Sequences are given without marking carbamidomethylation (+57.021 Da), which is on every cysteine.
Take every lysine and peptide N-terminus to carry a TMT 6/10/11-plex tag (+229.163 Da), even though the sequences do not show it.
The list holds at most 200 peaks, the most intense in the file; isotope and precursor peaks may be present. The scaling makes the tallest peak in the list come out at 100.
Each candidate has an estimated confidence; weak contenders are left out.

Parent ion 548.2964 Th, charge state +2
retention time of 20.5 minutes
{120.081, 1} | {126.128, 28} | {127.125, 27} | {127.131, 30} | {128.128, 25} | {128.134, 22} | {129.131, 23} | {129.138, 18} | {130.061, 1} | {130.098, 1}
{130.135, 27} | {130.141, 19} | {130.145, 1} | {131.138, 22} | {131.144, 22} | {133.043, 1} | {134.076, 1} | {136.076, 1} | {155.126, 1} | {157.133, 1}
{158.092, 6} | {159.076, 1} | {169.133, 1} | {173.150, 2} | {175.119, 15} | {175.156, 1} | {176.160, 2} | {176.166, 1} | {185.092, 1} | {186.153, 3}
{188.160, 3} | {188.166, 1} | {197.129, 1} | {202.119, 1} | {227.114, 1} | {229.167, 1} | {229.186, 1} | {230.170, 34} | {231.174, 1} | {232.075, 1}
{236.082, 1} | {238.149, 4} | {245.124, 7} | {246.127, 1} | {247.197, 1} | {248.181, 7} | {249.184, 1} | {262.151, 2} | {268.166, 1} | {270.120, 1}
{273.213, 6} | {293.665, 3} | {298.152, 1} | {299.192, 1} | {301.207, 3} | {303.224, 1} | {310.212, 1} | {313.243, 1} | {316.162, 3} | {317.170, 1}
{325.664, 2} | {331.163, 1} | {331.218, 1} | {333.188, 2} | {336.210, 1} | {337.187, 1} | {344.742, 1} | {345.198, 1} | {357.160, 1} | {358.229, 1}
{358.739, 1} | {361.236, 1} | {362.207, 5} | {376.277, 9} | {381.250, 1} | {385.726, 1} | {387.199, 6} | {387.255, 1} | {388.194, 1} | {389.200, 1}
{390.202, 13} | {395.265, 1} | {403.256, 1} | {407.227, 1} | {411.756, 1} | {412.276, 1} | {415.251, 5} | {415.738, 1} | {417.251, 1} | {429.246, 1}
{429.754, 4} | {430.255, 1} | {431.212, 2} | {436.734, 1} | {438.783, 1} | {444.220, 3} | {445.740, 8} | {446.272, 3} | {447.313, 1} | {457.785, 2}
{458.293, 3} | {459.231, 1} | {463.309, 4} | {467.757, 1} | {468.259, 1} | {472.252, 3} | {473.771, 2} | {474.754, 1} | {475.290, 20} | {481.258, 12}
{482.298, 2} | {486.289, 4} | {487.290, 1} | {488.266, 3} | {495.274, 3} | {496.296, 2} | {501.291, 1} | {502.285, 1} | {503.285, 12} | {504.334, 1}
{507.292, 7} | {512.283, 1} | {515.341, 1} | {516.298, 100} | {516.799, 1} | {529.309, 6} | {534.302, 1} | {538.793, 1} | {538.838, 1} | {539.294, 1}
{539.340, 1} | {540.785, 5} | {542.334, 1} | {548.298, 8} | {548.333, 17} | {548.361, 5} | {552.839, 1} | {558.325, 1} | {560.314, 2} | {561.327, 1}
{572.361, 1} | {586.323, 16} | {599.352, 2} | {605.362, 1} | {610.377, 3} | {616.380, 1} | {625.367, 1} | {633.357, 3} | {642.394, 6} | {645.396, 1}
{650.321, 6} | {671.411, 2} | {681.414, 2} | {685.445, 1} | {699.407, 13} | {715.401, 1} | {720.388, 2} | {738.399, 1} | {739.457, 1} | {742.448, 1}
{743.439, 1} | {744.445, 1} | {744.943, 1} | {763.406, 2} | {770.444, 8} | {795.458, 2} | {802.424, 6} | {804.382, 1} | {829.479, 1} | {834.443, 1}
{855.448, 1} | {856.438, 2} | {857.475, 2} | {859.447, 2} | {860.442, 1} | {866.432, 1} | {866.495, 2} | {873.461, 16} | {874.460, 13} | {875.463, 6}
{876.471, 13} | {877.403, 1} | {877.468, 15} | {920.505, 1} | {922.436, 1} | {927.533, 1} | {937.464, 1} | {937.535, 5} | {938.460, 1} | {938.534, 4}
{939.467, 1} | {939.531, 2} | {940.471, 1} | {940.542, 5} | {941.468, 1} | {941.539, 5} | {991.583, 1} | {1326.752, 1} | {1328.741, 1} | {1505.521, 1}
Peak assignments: 516.30 precursor-CH4SO^2, 230.17 whole tag, 127.13 reporter, 126.13 reporter, 127.13 reporter, 130.14 reporter, 128.13 reporter, 129.13 reporter, 128.13 reporter, 131.14 reporter, 131.14 reporter, 475.29 a_2, 130.14 reporter, 129.14 reporter, 586.32 b_3-CH4SO, 175.12 y_1, 390.20 b_1, 699.41 b_4-CH4SO, 503.29 b_2, 548.30 precursor^2, 770.44 b_5-CH4SO, 245.12 y_2-NH3, 642.39 y_6-CH4SO, 650.32 b_3, 158.09 y_1-NH3, 529.31 y_5-CH4SO, 362.21 a_1, 446.27 y_4, 316.16 y_3-NH3, 262.15 y_2, 333.19 y_3, 857.48 b_6-CH4SO, 763.41 b_4, 429.25 y_4-NH3, 231.17 whole tag iso1, 539.29 precursor-H2O^2, 130.15 reporter, 516.80 precursor-CH4SO^2 iso1, 834.44 b_5, 133.04 immonium C(cam), 246.13 y_2-NH3 iso1
Peptide matches:
- CIM[+15.9949]LASR (possible, 50%)
- CLM[+15.9949]LASR (possible, 50%)
Leucine and isoleucine cannot be told apart here.

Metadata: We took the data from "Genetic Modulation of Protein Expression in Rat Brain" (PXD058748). Sampled organism(s): Rattus norvegicus. Sample conditions: material: whole brain. Proteins were proteolysed with trypsin. Instrument = Orbitrap Fusion; fragmentation = HCD.